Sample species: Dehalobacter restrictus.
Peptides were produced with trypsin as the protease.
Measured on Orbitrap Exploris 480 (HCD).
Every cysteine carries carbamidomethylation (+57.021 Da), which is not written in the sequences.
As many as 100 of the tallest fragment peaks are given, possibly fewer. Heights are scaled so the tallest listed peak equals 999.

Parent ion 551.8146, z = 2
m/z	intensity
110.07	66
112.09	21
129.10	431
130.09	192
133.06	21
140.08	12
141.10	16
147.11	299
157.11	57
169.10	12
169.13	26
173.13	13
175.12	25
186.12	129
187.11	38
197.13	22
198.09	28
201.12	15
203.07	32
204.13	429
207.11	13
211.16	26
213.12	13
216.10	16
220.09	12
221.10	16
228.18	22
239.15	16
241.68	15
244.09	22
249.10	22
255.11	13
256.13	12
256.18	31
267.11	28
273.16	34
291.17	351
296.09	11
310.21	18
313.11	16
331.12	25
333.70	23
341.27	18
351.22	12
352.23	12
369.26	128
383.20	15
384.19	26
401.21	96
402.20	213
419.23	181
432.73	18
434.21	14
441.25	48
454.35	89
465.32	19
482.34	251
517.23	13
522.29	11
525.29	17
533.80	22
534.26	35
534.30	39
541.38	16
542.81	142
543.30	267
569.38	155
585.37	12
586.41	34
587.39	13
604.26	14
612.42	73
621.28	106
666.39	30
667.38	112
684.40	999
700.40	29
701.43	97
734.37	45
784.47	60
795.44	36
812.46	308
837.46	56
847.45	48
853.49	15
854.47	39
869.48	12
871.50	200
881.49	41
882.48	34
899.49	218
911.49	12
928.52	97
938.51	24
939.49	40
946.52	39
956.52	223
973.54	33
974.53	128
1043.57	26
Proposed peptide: RVLISDQSGK, near certain, 99%
Modifications: none
Calculated mass: 1101.6142 Da
Mass error: +0.4 ppm
Explained intensity: 84%
Protein: Citramalate synthase (GQ588_12945, A0A857DM06)
Position in protein: 337-346
Taxon: Dehalobacter restrictus
Peak annotations: imm R-NH3 = 112.09, y1-H2O = 129.10, y1-NH3 = 130.09, y1 = 147.11, IS-CO internal = 173.13, y2-H2O = 186.12, y2-NH3 = 187.11, QS-H2O internal = 198.09, IS internal = 201.12, SD internal = 203.07, y2 = 204.13, QS internal = 216.10, a2 = 228.18, b2-NH3 = 239.15, DQ internal = 244.09, b2 = 256.18, y3-H2O = 273.16, y3 = 291.17, SDQ-H2O internal = 313.11, SDQ internal = 331.12, b6-H2O++ = 333.70, a3 = 341.27, b3-NH3 = 352.23, b3 = 369.26, y4-H2O = 401.21, y4-NH3 = 402.20, y4 = 419.23, b8-H2O++ = 441.25, a4 = 454.35, b4-NH3 = 465.32, b4 = 482.34, y5-NH3 = 517.23, y5 = 534.26, a5 = 541.38, p-H2O++ = 542.81, p-NH3++ = 543.30, b5 = 569.38, y6-NH3 = 604.26, y6 = 621.28, b6-H2O = 666.39, b6-NH3 = 667.38, b6 = 684.40, y7 = 734.37, a7 = 784.47, b7-NH3 = 795.44, b7 = 812.46, y8 = 847.45, a8 = 871.50, b8-H2O = 881.49, b8-NH3 = 882.48, b8 = 899.49, y9-H2O = 928.52, b9-H2O = 938.51, b9-NH3 = 939.49, y9 = 946.52, b9 = 956.52